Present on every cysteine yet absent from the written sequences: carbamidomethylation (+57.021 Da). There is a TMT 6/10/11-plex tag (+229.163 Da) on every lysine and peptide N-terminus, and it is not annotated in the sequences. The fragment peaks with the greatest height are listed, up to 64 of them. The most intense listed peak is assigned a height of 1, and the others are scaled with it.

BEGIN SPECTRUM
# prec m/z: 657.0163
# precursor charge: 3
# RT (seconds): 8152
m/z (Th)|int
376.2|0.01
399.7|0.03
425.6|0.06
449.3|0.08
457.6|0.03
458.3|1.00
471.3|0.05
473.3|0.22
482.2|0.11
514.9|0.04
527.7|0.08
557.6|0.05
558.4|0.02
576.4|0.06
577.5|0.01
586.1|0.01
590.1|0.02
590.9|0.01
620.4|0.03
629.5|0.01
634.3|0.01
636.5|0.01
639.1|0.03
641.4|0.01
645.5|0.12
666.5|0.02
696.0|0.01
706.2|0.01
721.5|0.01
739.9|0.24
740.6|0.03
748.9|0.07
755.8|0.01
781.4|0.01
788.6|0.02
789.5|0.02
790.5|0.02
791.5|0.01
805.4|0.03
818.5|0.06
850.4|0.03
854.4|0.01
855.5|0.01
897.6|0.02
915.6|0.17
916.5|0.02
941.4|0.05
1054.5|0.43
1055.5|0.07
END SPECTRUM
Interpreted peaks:
473.3  y2
620.4  y3
818.5  y5
915.6  y6
458.3  y6^2
514.9  y7^2
941.4  b6
471.3  b6^2
1054.5  b7
527.7  b7^2
576.4  b8^2
748.9  b11^2
897.6  y6-H2O
449.3  y6-H2O^2
666.5  b10-H2O^2
739.9  b11-H2O^2
916.5  y6 13C
1055.5  b7 13C
First choice: M[Oxidation]GPSYCLPPTFPK
Confidence: high
Mods: oxidation on M1
Error: +0.8 ppm
Matched intensity: 77%
Backbone bonds with an ion: 5 of 12
Protein: Phosphoribosylformylglycinamidine synthase (PFAS, O15067)
Position in protein: 1039-1051
Species: Homo sapiens
Stretches of unproven order: M1-C6, P9-T10, P12-K13

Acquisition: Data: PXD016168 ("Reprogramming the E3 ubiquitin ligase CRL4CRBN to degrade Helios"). The analysed material came from Homo sapiens. Recorded for this sample: run type: fraction series; strain: Jurkat; material: cells; health: T-cell acute lymphoblastic leukemia cell line; time: 4 hours; tmt channels: vehicle (DMSO) x3, ALV1 1 µM, ALV2 1 µM; fraction: 7. The digest was prepared with trypsin. Precursors were fragmented using CID; instrument: Orbitrap Fusion Lumos. Fragments were measured at unit resolution, so match them within 0.5 m/z.